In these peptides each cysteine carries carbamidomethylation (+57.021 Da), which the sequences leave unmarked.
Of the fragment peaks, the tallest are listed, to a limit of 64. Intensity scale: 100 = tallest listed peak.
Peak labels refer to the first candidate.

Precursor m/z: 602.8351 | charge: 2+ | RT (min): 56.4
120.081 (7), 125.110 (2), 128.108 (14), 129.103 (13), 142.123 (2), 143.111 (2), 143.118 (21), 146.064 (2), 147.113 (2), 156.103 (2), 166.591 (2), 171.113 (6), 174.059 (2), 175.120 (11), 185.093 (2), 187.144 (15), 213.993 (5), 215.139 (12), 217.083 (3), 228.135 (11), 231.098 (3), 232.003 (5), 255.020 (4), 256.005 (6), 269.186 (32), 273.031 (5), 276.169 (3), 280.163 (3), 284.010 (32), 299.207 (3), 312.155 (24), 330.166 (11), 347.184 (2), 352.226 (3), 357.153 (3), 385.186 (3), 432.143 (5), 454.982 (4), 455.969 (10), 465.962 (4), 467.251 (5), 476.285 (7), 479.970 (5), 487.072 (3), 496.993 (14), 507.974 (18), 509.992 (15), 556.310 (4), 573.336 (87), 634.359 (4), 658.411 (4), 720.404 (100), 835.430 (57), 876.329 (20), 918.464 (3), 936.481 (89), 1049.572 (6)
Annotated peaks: y(1) +R = 175.120, y(2) +T = 276.169, y(4) +SL = 476.285, y(5) +P = 573.336, y(6) +F = 720.404, y(7) +D = 835.430, y(8) +T = 936.481, y(9) +I = 1049.572, b(1) +(+42.01)-I = 156.103, b(2) +I = 269.186, y(5)-NH3 = 556.310, y(8)-H2O = 918.464, b(3)-H2O = 352.226, b(4)-H2O = 467.251, a(1) = 128.108, PS internal = 185.093, IT-CO internal = 187.144, IT internal = 215.139, TD internal = 217.083, ITD-H2O internal = 312.155, ITD internal = 330.166, F immonium = 120.081
Possible peptides: {"(+42.01)-IITDFPSLTR": "very strong"}
Precursor error: +4.7 ppm
Backbone bonds with an ion: 8 of 9
Taxon: Homo sapiens
Stretches of unproven order: S7-L8

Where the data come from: The specimen is from Homo sapiens. Peptides were generated by digestion with trypsin. Precursors were fragmented using HCD.